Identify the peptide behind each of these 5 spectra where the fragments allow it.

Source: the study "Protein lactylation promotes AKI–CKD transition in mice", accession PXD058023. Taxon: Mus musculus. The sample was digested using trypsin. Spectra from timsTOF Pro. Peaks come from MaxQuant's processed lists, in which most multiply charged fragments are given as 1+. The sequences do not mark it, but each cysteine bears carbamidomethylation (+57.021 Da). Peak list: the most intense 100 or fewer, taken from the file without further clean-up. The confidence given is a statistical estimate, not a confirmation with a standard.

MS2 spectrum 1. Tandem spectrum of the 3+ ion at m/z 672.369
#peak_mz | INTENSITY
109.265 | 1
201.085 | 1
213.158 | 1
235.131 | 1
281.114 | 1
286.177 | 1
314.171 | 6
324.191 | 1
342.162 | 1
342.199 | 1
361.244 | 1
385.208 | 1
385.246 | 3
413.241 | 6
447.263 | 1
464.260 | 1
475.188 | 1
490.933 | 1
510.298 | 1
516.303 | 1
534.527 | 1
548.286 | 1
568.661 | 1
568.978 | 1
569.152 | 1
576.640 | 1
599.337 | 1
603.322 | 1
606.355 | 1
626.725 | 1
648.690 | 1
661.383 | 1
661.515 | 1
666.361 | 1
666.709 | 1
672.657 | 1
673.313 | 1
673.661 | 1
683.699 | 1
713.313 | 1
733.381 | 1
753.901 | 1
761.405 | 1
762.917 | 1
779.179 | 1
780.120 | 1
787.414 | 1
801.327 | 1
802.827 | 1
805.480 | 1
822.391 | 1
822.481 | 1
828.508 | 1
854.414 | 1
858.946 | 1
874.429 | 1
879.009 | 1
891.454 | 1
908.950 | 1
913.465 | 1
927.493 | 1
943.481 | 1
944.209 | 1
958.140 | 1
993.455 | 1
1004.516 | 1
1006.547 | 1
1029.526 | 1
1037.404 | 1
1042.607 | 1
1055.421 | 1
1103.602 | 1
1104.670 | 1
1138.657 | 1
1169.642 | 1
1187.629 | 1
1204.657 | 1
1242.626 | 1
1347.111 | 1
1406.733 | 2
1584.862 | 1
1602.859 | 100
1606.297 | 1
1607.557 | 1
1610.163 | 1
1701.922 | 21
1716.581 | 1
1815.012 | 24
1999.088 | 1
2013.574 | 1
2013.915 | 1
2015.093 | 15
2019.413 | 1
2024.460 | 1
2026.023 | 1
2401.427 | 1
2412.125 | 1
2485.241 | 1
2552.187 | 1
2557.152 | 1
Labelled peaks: 201.085: b2; 213.158: IV internal; 286.177: a3; 314.171: b3; 324.191: EIV-H2O internal; 342.199: EIV internal; 361.244: y2; 385.246: a4; 413.241: b4; 510.298: b5; 599.337: PVTTTV internal; 648.690: y17 3+; 661.383: y5; 666.361: prec-H2O 3+; 761.405: b15-H2O 2+; 1004.516: y8; 1103.602: y9; 1406.733: y12; 1584.862: y14-H2O; 1602.859: y14; 1701.922: y15; 1815.012: y16; 2015.093: prec
Suggested sequence: AEIVPVTTTVLDDKGDK(hib)K
Posterior probability: 0.20
Lower-ranked matches: AEIVPVTTTVLDDK(hib)GDKK (0.20)

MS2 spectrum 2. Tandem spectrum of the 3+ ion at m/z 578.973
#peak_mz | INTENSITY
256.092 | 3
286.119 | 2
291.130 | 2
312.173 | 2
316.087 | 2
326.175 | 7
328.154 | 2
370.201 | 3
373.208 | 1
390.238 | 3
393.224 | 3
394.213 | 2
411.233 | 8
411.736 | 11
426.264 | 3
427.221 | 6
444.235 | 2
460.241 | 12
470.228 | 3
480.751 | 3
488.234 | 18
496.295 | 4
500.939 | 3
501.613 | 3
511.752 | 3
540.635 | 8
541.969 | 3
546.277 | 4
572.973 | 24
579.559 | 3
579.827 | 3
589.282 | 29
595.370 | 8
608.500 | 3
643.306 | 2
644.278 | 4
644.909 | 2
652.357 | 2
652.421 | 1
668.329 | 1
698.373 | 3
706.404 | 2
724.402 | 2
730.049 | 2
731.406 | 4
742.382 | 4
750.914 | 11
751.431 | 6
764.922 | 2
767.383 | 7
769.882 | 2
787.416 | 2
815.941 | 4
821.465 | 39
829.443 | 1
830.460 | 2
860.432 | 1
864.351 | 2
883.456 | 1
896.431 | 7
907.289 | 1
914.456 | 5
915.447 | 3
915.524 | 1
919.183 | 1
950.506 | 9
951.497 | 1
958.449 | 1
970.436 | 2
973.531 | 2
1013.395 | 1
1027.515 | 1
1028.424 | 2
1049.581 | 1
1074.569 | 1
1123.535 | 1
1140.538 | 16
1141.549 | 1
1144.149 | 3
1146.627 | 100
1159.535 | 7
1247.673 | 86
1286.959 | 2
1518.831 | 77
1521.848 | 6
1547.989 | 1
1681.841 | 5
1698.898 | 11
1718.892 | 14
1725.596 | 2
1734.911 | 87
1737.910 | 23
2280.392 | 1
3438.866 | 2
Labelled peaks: 256.092: b3-H2O; 312.173: y2; 373.208: TGK(hib) internal; 411.233: y7 2+; 427.221: TPVE internal; 460.241: a4; 470.228: b4-H2O; 488.234: b4; 496.295: y4; 572.973: prec-H2O 3+; 589.282: b5; 595.370: y5; 668.329: b6-H2O; 706.404: y6-H2O; 724.402: y6; 731.406: y12 2+; 750.914: y13-H2O 2+; 767.383: b7-H2O; 821.465: y7; 896.431: b8-H2O; 914.456: b8; 950.506: y8; 1049.581: y9; 1123.535: b10-NH3; 1140.538: b10; 1141.549: b10 isotope; 1146.627: y10; 1247.673: y11; 1518.831: y13; 1734.911: prec
Suggested sequence: DTGK(hib)TPVEPEVAIHR
Posterior probability: 0.90
Intensity explained: 73%; Cleavages seen: 11 of 14; Protein's organism: Mus musculus; Residues whose order the peaks leave open: D1-T2, A12-I13, H14-R15

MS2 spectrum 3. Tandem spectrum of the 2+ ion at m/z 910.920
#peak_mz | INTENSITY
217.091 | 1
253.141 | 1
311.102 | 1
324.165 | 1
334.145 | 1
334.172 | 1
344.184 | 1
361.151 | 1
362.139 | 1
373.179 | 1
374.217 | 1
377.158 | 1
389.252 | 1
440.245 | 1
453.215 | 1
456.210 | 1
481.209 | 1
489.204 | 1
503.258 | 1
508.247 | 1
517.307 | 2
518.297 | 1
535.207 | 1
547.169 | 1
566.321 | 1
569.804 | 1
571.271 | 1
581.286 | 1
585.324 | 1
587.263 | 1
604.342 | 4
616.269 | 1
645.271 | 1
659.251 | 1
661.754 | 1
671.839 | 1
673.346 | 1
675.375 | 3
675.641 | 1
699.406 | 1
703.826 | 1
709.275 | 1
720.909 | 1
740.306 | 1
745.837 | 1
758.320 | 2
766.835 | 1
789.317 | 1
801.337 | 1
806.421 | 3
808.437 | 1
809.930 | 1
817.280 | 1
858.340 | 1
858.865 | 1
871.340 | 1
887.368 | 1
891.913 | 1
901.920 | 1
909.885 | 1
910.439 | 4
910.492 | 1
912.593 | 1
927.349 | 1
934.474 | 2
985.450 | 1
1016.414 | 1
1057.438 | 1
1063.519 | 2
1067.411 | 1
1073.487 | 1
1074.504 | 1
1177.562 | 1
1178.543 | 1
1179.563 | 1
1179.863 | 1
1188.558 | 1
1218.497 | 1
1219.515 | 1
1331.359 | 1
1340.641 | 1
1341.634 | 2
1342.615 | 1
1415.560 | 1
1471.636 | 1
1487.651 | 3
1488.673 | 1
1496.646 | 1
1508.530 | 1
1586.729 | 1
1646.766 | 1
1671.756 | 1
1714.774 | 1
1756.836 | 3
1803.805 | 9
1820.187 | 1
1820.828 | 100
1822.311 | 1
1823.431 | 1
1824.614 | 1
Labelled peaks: 334.172: b3; 389.252: y2; 453.215: a4; 481.209: b4; 517.307: y3; 604.342: y4; 675.375: y5; 740.306: b6-H2O; 758.320: b6; 806.421: y6; 887.368: b7; 901.920: prec-H2O 2+; 934.474: y7; 1063.519: y8; 1177.562: y9; 1340.641: y10; 1415.560: b12-NH3; 1487.651: y11; 1586.729: y12; 1820.828: prec
Suggested sequence: FSVM(ox)YNEQMASQK(hib)R
Posterior probability: 0.90
Intensity explained: 72%; Cleavages seen: 11 of 13; Protein's organism: Mus musculus; Residues whose order the peaks leave open: F1-S2, K13-R14

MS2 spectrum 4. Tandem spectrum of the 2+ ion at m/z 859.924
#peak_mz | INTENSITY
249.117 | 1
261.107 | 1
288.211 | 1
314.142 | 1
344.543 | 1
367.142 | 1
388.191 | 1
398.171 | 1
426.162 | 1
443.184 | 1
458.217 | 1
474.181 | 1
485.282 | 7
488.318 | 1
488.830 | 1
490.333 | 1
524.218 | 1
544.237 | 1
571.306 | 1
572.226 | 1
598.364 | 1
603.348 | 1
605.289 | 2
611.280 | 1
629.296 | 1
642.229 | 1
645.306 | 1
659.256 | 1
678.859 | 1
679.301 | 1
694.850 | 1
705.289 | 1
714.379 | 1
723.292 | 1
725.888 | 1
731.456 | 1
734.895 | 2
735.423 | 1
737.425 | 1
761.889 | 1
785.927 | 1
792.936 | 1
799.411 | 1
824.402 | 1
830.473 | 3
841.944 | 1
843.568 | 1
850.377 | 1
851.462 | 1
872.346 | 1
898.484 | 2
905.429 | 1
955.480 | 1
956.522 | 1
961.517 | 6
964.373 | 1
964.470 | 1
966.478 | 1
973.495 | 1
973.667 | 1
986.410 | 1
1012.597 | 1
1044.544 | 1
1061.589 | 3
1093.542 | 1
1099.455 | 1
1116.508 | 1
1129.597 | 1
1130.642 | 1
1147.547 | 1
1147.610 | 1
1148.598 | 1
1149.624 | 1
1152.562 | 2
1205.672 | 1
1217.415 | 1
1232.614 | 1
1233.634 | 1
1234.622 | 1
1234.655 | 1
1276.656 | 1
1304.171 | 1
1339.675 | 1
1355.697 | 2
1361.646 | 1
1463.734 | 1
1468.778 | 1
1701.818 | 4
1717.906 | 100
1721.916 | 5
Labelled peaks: 314.142: b4; 426.162: b5-NH3; 443.184: b5; 488.318: y3; 544.237: a6; 572.226: b6; 603.348: y4; 642.229: b7-NH3; 659.256: b7; 694.850: y11-NH3 2+; 824.402: y14 2+; 830.473: y6; 872.346: b9-NH3; 961.517: y7; 1099.455: b11-NH3; 1116.508: b11; 1129.597: y9-H2O; 1147.610: y9; 1276.656: y10
Suggested sequence: ANAGEESVMNLDK(lac)LR
Posterior probability: 0.40

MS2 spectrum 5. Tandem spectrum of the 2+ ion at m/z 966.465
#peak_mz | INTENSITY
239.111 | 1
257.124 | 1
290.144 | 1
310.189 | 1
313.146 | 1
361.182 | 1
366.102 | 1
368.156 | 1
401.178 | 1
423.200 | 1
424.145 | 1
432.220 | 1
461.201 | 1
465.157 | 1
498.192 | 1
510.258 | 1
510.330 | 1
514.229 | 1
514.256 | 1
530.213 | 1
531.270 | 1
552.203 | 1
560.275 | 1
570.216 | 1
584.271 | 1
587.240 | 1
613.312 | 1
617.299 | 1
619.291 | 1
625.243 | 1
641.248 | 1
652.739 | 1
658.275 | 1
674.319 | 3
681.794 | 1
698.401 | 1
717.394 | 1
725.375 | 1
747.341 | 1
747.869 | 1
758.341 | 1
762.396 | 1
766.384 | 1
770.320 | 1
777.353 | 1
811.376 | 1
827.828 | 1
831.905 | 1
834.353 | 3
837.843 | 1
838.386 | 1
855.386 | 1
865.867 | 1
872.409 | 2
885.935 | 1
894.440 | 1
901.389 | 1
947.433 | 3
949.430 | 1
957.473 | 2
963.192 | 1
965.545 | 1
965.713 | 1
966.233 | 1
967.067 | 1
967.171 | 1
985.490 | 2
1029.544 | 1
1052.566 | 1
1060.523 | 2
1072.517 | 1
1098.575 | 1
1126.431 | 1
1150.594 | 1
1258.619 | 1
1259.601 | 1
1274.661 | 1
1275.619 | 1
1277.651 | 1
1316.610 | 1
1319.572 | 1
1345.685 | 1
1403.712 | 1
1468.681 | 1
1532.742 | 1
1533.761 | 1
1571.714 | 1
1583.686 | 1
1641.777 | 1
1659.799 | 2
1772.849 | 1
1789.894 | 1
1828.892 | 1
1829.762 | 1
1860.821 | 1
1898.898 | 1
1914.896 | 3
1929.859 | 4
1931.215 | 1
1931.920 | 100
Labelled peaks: 290.144: y2; 361.182: y3; 401.178: b4; 432.220: y4; 530.213: b5; 560.275: y6; 570.216: b6-NH3; 587.240: b6; 617.299: y7; 641.248: b7-NH3; 658.275: b7; 674.319: y8; 766.384: y15 2+; 834.353: y9; 855.386: b8-NH3; 872.409: b8; 894.440: y17 2+; 947.433: y10; 985.490: b9; 1060.523: y11; 1098.575: b10; 1258.619: b11; 1274.661: y12; 1345.685: y13; 1641.777: y16-H2O; 1659.799: y16; 1931.920: prec
Suggested sequence: SGQQEGAK(hib)LLCGGGAAADR
Posterior probability: 0.40